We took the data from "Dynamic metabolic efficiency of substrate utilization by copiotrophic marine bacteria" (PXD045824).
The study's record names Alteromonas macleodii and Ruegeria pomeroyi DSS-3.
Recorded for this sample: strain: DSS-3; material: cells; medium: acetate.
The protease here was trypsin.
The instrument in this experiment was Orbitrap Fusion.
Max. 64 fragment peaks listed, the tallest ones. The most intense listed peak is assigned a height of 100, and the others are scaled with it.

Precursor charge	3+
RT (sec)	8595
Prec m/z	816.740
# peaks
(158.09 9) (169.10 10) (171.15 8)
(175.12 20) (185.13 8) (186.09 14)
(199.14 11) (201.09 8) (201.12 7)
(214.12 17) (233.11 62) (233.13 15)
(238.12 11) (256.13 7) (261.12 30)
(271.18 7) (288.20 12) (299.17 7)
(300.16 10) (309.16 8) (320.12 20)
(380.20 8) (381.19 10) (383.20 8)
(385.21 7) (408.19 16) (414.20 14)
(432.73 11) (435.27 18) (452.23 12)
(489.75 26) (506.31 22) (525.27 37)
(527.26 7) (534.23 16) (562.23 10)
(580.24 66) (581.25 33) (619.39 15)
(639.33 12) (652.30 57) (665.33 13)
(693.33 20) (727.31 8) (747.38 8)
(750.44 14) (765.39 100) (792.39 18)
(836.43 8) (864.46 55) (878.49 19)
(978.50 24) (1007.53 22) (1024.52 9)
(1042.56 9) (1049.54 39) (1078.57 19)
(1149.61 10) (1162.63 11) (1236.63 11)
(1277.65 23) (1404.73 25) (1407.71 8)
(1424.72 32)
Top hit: SGVHAEAIVNALDFPYFGDLVVD
Confidence in the match: high
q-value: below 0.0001
Protein match: Oligopeptide/dipeptide ABC transporter, periplasmic substrate-binding protein (SPO3774, Q5LLZ1)
Stretches of unproven order: S1-H4, E6-A7, P15-V21, V22-D23
Fragment annotation: 158.09 NA-28 internal, 171.15 VV-28 internal, 185.13 AI internal, 186.09 NA internal, 199.14 VV internal, 201.09 AE internal, 214.12 VN internal, 233.11 y2, 233.13 PY-28 internal, 261.12 PY internal, 299.17 NAL internal, 300.16 ALD internal, 320.12 FGD internal, 381.19 b4, 383.20 b8^2, 385.21 AEAI internal, 408.19 FPY internal, 414.20 NALD internal, 432.73 b9^2, 452.23 b5, 489.75 b10^2, 525.27 b11^2, 580.24 PYFGD internal, 639.33 b13^2, 652.30 b7, 693.33 PYFGDL internal, 747.38 b8-18, 765.39 b8, 864.46 b9, 978.50 b10, 1049.54 b11, 1162.63 b12, 1277.65 b13, 1424.72 b14